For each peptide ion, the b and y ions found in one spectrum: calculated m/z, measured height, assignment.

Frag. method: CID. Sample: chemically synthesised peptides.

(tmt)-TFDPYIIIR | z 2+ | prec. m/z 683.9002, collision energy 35
331.218 2 b1
478.286 2 b2
593.313 98 b3
774.487 100 y6
853.429 3 b5
889.514 2 y7
966.513 5 b6
1036.583 2 y8
1079.597 3 b7
1192.682 4 b8

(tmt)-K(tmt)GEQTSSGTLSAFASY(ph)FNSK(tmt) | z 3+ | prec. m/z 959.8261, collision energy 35
376.276 21 y1
387.250 4 b3^2+
451.279 1 b4^2+
463.308 8 y2
527.744 3 y6^2+
545.319 6 b6^2+
563.263 3 y7^2+
577.351 13 y3
587.428 9 b1
588.835 7 b7^2+
617.346 8 b8^2+
636.797 8 y8^2+
644.450 5 b2
667.869 24 b9^2+
672.315 3 y9^2+
715.831 22 y10^2+
724.419 60 y4
767.927 36 b11^2+
772.373 4 y11^2+
773.492 8 b3
803.446 52 b12^2+
822.897 5 y12^2+
851.408 7 y13^2+
876.980 81 b13^2+
901.551 17 b4
912.499 93 b14^2+
938.440 100 y15^2+
967.449 8 y5
988.964 3 y16^2+
1002.598 6 b5
1052.993 4 y17^2+
1054.481 41 y6
1077.530 11 b16^2+
1089.630 7 b6
1117.514 5 y18^2+
1125.518 42 y7
1146.025 4 y19^2+
1151.064 14 b17^2+
1176.662 5 b7
1208.085 7 b18^2+
1233.684 4 b8
1251.601 11 b19^2+
1272.586 24 y8
1334.732 8 b9
1343.623 18 y9
1430.656 16 y10
1447.816 6 b10
1534.848 2 b11
1543.740 4 y11
1605.885 2 b12
1701.809 2 y13
1752.953 2 b13

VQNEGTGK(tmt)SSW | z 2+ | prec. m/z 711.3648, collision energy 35
205.097 3 y1
228.134 19 b2
292.129 8 y2
342.177 16 b3
379.161 15 y3
397.224 1 y5^2+
447.748 4 y6^2+
471.220 33 b4
476.258 8 y7^2+
522.288 27 b8^2+
528.241 8 b5
540.780 10 y8^2+
565.804 9 b9^2+
597.801 92 y9^2+
609.320 76 b10^2+
629.289 18 b6
661.831 35 y10^2+
686.310 19 b7
736.419 20 y4
793.441 68 y5
894.488 26 y6
951.510 100 y7
1043.568 46 b8
1080.552 28 y8
1130.600 10 b9
1194.595 62 y9
1217.632 2 b10

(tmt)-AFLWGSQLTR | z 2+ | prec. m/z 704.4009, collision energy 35
276.167 3 y2
301.207 42 b1
302.674 3 y5^2+
331.185 1 y6^2+
389.251 5 y3
448.276 71 b2
517.309 7 y4
554.301 2 y9^2+
561.360 89 b3
604.341 14 y5
661.363 70 y6
747.439 50 b4
804.461 32 b5
847.442 100 y7
891.493 18 b6
960.526 63 y8
1019.551 37 b7
1107.595 77 y9
1132.635 22 b8
1233.683 22 b9